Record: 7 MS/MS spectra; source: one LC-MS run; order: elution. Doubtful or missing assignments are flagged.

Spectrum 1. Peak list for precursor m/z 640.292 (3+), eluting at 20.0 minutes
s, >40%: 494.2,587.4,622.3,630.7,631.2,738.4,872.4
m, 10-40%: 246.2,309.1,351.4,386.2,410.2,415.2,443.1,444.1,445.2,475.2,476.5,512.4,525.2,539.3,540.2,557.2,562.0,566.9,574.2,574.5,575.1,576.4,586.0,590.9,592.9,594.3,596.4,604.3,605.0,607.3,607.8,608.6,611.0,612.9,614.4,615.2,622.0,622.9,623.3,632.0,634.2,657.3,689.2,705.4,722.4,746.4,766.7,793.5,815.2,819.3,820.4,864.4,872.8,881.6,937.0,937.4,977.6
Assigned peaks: no ion series assigned
First choice: no peptide assigned
Precursor neutral mass: 1917.854 Da

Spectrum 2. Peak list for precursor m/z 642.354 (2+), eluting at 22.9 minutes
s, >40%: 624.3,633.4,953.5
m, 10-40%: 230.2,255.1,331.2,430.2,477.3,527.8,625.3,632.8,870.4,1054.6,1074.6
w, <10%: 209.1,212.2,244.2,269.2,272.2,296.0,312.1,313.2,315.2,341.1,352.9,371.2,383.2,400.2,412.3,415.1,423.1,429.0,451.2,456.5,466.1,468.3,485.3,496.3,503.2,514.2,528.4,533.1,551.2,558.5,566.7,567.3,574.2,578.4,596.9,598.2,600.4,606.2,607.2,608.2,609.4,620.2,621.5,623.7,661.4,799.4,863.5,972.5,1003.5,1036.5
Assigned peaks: {"574.2": "y5+", "799.4": "y8+", "953.5": "y10+", "477.3": "y10++", "1054.6": "y11+", "527.8": "y11++", "230.2": "b2+", "331.2": "b3+", "485.3": "b5+", "1036.5": "y11-H2O+", "212.2": "b2-H2O+", "313.2": "b3-H2O+", "400.2": "y8++ or a4+", "633.4": "p-H2O++"}
First choice: TKTPGPGAQSALR
Match confidence: 0.85
Precursor neutral mass: 1282.693 Da

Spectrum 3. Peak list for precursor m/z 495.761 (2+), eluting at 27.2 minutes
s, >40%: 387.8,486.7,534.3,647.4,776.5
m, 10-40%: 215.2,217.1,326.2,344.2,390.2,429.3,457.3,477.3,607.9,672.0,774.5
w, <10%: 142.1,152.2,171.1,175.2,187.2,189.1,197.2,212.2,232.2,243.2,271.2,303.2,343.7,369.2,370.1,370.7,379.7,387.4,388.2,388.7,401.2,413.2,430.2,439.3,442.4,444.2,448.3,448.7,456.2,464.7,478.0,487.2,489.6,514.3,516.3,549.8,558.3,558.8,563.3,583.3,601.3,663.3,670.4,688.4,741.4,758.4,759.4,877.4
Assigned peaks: {"477.3": "y4+", "647.4": "y6+", "776.5": "y7+", "877.4": "y8+", "439.3": "y8++", "215.2": "b2+", "344.2": "b3+", "514.3": "b5+", "271.2": "y2-H2O+", "758.4": "y7-H2O+", "759.4": "y7-NH3+", "379.7": "y7-H2O++", "197.2": "b2-H2O+", "326.2": "b3-H2O+", "187.2": "a2+", "486.7": "p-H2O++"}
First choice: LTEVATSNR
Match confidence: 0.60
Next best: LTEVASTNR (prob. 0.10)
Two adjacent residues could be the other way round.
Precursor neutral mass: 989.507 Da

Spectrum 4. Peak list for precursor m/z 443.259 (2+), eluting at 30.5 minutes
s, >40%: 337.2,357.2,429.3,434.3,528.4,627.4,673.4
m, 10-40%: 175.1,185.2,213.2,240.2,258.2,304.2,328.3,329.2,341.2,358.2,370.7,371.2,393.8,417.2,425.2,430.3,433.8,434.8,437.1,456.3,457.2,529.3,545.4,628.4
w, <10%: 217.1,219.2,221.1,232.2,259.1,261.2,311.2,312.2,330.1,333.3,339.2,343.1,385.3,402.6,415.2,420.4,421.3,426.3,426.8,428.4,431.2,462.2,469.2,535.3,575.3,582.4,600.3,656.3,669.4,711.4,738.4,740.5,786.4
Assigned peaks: {"175.1": "y1+", "304.2": "y2+", "417.2": "y3+", "545.4": "y4+", "673.4": "y5+", "337.2": "y5++", "786.4": "y6+", "393.8": "y6++", "213.2": "b2+", "341.2": "b3+", "469.2": "b4+", "582.4": "b5+", "711.4": "b6+", "656.3": "y5-NH3+", "328.3": "y5-H2O++", "185.2": "a2+", "434.3": "p-H2O++"}
First choice: VLQQIER
Match confidence: 0.90
Precursor neutral mass: 884.503 Da

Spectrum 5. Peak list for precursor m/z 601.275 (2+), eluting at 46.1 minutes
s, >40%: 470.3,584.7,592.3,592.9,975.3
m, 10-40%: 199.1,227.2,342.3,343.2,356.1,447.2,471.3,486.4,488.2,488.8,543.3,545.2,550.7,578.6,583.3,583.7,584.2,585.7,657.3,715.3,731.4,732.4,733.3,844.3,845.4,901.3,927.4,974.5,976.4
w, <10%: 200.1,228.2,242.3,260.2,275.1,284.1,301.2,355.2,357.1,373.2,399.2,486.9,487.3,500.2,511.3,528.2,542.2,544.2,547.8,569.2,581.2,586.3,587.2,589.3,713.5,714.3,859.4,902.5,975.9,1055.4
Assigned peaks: {"275.1": "y2+", "447.2": "y4+", "657.3": "y6+", "901.3": "y8+", "301.2": "b2+", "545.2": "b4+", "927.4": "b8+", "1055.4": "b9+", "373.2": "y3-NH3+", "543.3": "y5-NH3+", "284.1": "b2-NH3+", "399.2": "b3-NH3+", "528.2": "b4-NH3+", "592.3": "p-H2O++", "902.5": "y8+ isotope"}
First choice: WNDEPIGDQK
Match confidence: 0.70
Precursor neutral mass: 1200.535 Da

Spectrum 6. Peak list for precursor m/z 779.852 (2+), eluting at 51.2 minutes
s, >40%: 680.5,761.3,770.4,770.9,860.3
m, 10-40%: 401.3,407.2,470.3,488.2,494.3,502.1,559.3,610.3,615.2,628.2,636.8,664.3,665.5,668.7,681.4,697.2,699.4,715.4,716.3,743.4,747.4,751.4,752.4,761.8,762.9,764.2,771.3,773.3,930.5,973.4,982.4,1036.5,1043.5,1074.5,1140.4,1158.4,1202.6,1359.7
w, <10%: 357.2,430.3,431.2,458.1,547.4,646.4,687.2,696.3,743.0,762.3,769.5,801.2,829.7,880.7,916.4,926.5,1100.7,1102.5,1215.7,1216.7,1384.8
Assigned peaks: no ion series assigned
First choice: no peptide assigned
Precursor neutral mass: 1557.689 Da

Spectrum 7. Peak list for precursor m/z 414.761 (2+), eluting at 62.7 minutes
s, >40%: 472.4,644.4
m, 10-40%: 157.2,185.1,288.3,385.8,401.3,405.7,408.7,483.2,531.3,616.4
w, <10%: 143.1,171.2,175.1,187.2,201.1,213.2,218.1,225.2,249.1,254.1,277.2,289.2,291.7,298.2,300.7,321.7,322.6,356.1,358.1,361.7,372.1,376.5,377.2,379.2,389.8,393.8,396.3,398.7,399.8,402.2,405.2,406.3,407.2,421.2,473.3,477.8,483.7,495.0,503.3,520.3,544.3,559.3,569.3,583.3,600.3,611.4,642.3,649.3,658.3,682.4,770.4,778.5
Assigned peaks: {"218.1": "y2+", "289.2": "y3+", "531.3": "y5+", "644.4": "y6+", "185.1": "b2+", "298.2": "b3+", "611.4": "b6+", "682.4": "b7+", "157.2": "a2+", "405.7": "p-H2O++"}
First choice: ALLELAAK
Match confidence: 0.85
Next best: IALELAAK (prob. 0.05)
The fragments do not clearly separate these candidates.
Precursor neutral mass: 827.507 Da

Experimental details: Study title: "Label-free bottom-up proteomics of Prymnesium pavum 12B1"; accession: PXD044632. Biological source: Prymnesium parvum. Conditions of this sample: strain: 12B1; material: lyophilized cell pellet; extract: tryptic peptides (urea/SDS lysate). Protease for the digest: trypsin. Acquired on Orbitrap Fusion with CID. Expect fragment mass errors of up to 0.5 m/z.